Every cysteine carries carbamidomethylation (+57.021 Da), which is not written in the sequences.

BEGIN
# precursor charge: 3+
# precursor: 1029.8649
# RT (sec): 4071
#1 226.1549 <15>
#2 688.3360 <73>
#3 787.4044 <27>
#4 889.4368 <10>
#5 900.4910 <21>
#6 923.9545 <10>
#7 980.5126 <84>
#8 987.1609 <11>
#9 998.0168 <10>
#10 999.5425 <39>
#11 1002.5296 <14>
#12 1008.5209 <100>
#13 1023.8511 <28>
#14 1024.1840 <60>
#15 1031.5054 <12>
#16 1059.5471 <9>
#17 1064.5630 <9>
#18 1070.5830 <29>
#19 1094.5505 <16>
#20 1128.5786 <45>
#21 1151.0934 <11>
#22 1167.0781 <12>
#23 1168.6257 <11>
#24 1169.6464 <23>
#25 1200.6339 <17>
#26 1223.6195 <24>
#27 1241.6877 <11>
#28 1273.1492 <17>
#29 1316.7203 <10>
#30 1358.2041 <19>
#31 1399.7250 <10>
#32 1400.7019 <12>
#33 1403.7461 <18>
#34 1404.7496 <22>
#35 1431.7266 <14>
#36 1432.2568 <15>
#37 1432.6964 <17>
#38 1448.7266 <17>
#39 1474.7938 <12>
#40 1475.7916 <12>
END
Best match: KPM[+15.9949]GLVLEEDERGNVYIVEIVPGSNASR
Confidence: 0.85
Also possible: another sequence or form - 0.15
Modified residues: oxidation on M3
Formula: C133H219N37O45S
Monoisotopic mass: 3086.5706 Da
Mass error: +0.7 ppm
Bond coverage: 11 of 27
Protein match: PDZ domain-containing protein (Esi_0082_0088, D8LTE7)
Species: Ectocarpus siliculosus
Measured neutral mass: 3086.573 Da
Ions assigned: 226.1549: b2; 688.3360: y7; 787.4044: y8; 900.4910: y9; 923.9545: b16++; 987.1609: y27+++; 1023.8511: precursor-H2O+++; 1024.1840: precursor-NH3+++; 1064.5630: b10-CH4SO; 1094.5505: b19++; 1151.0934: b20++; 1167.0781: y21++; 1200.6339: b21++; 1223.6195: y22++; 1241.6877: y12; 1273.1492: y23++; 1358.2041: y25++; 1399.7250: y26-CH4SO++; 1404.7496: y13; 1431.7266: y26++; 1448.7266: b27-NH3++
Probably co-isolated: VPSTAQASFVAPNASVIGDVK [z=2] - 889.4368: b9; 999.5425: y10; 1059.5471: b11; 1070.5830: y11; 1169.6464: y12; 1316.7203: y13; 1403.7461: y14; 1474.7938: y15

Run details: Species sampled: Ectocarpus siliculosus. The sample: strain: Ec32; material: histones from isolated nuclei; extract: acid-extracted histones, SDS-PAGE gel band, protease digest. Proteins were proteolysed with trypsin. Spectra were acquired by HCD fragmentation; the instrument was Q Exactive HF-X.